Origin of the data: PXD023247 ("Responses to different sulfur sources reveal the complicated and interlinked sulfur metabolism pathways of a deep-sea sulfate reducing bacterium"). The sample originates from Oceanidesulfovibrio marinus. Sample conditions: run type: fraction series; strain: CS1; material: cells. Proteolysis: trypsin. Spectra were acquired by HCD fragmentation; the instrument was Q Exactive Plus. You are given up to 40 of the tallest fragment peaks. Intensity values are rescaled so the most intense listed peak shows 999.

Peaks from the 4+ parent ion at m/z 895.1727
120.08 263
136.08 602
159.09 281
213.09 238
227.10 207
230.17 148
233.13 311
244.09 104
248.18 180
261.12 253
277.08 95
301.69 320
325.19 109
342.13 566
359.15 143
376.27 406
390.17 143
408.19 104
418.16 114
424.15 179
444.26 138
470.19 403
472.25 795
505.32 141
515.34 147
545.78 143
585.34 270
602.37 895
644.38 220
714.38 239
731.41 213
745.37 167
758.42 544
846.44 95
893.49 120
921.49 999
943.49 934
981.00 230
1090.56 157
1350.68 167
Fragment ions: immonium F at 120.08; immonium Y at 136.08; immonium W at 159.09; PD internal at 213.09; PE internal at 227.10; cleaved tag at 230.17; YP-CO internal at 233.13; EN internal at 244.09; YP internal at 261.12; EM[Oxidation] internal at 277.08; y3^2 at 301.69; PED internal at 342.13; y1 at 376.27; YPE internal at 390.17; PYF internal at 408.19; FEM[Oxidation] internal at 424.15; PEDQ internal at 470.19; y6^2 at 472.25; y2 at 505.32; b3 at 515.34; y7^2 at 545.78; y3-NH3 at 585.34; y3 at 602.37; b4 at 644.38; y4-NH3 at 714.38; y4 at 731.41; b5 at 758.42; y5 at 846.44; a6 at 893.49; b6 at 921.49; y6 at 943.49; y7 at 1090.56; y9 at 1350.68
Hits:
#1 [TMT6plex]-ATIENYPEDQVEWFEM[Oxidation]PYFPDEPEK[TMT6plex] | firm
Formula: C159[13C]8H235N31[15N]2O52S | Precursor mass error: -2.0 ppm | Matched intensity: 91% | Bonds covered: 12 of 24 | Organism: Oceanidesulfovibrio marinus | Observed mass: 3576.662 Da | Stretches of unproven order: A1-I3, P7-M16, P17-Y18